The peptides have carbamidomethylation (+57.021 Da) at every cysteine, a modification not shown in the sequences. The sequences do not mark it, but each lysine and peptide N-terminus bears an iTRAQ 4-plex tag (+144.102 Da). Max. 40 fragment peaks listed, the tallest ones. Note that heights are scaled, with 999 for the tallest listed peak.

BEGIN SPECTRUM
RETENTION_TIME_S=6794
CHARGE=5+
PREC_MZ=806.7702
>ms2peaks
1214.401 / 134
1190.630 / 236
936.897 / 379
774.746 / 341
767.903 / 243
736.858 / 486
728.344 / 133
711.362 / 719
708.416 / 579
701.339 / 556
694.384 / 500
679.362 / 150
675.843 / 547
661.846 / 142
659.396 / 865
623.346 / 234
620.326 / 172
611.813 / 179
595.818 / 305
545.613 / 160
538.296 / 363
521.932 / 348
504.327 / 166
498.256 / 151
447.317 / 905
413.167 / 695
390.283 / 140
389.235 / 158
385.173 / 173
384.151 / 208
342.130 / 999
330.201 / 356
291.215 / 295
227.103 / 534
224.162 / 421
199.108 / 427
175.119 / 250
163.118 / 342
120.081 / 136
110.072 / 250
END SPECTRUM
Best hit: MLPHAPGVQM(+15.99)QAIPEDAIPEES(+79.97)GDEDEEDPDKR
Estimated probability: 0.90
Other candidates: n/a
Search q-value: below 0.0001
Source protein: Histone deacetylase 1 (Hdac1, O09106)
Location: 372-404
Organism: Mus musculus
Peaks accounted for: imm. H = 110.072, y1 = 175.119, int. PE-CO = 199.108, y2 2+ = 224.162, int. PE = 227.103, y4 2+ = 330.201, int. PED = 342.130, b2 = 389.235, int. PEDA = 413.167, y2 = 447.317, b9 2+ = 538.296, b10 2+ = 611.813, b4 = 623.346, y4 = 659.396, b11 2+ = 675.843, b5 = 694.384, b12 2+ = 711.362, b13 2+ = 767.903, y15-H3PO4 2+ = 936.897

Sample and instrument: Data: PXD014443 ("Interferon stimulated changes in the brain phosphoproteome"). The sample comes from Mus musculus. The digesting enzyme was trypsin. Instrument used: Q Exactive.